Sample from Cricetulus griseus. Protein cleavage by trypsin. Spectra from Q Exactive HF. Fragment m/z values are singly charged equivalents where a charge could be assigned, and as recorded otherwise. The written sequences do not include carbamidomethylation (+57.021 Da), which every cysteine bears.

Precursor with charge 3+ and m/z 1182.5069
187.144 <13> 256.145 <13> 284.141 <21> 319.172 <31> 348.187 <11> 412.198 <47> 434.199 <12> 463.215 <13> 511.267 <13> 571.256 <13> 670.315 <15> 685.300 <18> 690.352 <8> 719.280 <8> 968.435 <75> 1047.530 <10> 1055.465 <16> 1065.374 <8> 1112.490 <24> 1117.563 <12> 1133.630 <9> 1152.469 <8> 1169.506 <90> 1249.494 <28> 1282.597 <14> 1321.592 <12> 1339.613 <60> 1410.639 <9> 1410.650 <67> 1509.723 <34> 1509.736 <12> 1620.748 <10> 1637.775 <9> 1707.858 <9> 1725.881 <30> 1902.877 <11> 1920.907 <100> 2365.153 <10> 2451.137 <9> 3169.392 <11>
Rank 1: ECSPGEGCAFCGEALPWQVAGLGGSPWNHDSGR
Assignment confidence: firm, 99%
Elemental formula: C150H217N45O50S3 | Theoretical neutral mass: 3544.4983 Da | Precursor error: +0.2 ppm | Intensity explained: 77% | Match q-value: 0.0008 | Observed mass: 3544.499 Da
Fragment annotation:
187.144 <13> [n/a] 256.145 <13> [internal PW-CO] 284.141 <21> [internal PW] 319.172 <31> [y3] 348.187 <11> [n/a] 412.198 <47> [internal PWQ] 434.199 <12> [y4] 463.215 <13> [n/a] 511.267 <13> [internal PWQV] 571.256 <13> [y5] 670.315 <15> [y13++] 685.300 <18> [y6] 690.352 <8> [n/a] 719.280 <8> [n/a] 968.435 <75> [y8] 1047.530 <10> [n/a] 1055.465 <16> [y9] 1065.374 <8> [n/a] 1112.490 <24> [y10] 1117.563 <12> [n/a] 1133.630 <9> [n/a] 1152.469 <8> [n/a] 1169.506 <90> [y11] 1249.494 <28> [n/a] 1282.597 <14> [y12] 1321.592 <12> [y13-H2O] 1339.613 <60> [y13] 1410.639 <9> [n/a] 1410.650 <67> [y14] 1509.723 <34> [y15] 1509.736 <12> [n/a] 1620.748 <10> [y16-NH3] 1637.775 <9> [y16] 1707.858 <9> [n/a] 1725.881 <30> [n/a] 1902.877 <11> [n/a] 1920.907 <100> [y18] 2365.153 <10> [n/a] 2451.137 <9> [y23] 3169.392 <11> [y30]